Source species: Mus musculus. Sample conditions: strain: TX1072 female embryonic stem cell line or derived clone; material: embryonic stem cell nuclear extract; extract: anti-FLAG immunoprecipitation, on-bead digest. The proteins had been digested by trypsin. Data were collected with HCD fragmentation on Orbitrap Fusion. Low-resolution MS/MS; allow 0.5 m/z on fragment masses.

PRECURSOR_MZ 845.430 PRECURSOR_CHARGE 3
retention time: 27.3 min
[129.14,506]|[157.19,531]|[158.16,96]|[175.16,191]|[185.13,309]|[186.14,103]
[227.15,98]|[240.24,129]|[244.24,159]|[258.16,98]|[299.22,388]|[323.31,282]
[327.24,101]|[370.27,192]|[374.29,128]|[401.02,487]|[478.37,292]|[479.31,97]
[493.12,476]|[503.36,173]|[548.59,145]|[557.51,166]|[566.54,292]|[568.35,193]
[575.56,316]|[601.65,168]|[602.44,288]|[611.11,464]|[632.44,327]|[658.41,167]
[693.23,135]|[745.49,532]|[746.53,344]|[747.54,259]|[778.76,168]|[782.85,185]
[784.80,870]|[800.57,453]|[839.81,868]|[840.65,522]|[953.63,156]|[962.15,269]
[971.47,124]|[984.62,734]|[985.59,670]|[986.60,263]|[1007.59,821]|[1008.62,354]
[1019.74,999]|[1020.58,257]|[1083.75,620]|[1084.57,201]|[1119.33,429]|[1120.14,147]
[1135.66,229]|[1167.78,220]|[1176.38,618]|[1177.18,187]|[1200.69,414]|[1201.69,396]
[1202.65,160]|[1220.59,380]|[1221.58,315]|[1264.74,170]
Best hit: KQASQTRGQQSAEEDNFKKPTR [fairly confident] / SRPYSAGTNGTGAISEPSPPKPSFK at M+1 [doubtful]
Another sequence also explains some of the peaks.
Modified residues: none | Calculated monoisotopic mass: 2533.2633 Da | Explained intensity: 19% | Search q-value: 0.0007 | Source protein: Mortality factor 4-like protein 2 (Morf4l2, Q9R0Q4) | Stretches of unproven order: K1-Q2, A3-R7, G8-Q10, D15-F17, K18-T21
Labelled peaks (best match):
m/z 129.14: b2^2
m/z 157.19: y1-H2O
m/z 175.16: y1
m/z 240.24: b2-NH3
m/z 258.16: y2-H2O
m/z 401.02: b7^2 or b11^3
m/z 503.36: y8^2
m/z 557.51: b10^2
m/z 632.44: y10^2
m/z 800.57: b7
m/z 953.63: b17^2
m/z 1200.69: b11
m/z 1201.69: b11 isotope